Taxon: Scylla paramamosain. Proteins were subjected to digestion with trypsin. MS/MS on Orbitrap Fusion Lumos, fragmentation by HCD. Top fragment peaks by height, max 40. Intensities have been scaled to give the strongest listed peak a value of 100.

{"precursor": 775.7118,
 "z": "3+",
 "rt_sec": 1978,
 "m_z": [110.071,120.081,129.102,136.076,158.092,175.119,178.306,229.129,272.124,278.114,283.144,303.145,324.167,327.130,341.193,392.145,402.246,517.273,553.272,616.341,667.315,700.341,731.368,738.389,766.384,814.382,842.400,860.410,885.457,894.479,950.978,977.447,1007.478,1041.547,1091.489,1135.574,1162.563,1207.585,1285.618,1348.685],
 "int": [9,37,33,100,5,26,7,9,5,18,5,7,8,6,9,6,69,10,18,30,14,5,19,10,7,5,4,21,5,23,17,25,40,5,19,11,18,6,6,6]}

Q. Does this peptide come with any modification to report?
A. No modifications to list.

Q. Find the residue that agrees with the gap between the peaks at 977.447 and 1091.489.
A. The match is asparagine (N): gap 114.042, residue mass 114.043.

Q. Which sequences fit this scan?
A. GGYFPSRPDNVKFEDVDGVAR 99%

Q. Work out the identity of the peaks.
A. F immonium 120.081 | Y immonium 136.076 | y1-NH3 158.092 | y1 175.119 | y2-NH3 229.129 | int VDG 272.124 | b3 278.114 | int PDN 327.130 | int PSR 341.193 | int FED 392.145 | y4 402.246 | y5 517.273 | int PSRPD 553.272 | y6 616.341 | int PSRPDN 667.315 | y7 731.368 | y8-H2O 842.400 | y8 860.410 | y17++ 950.978 | b9 977.447 | y9 1007.478 | b10 1091.489 | y10 1135.574 | y12 1348.685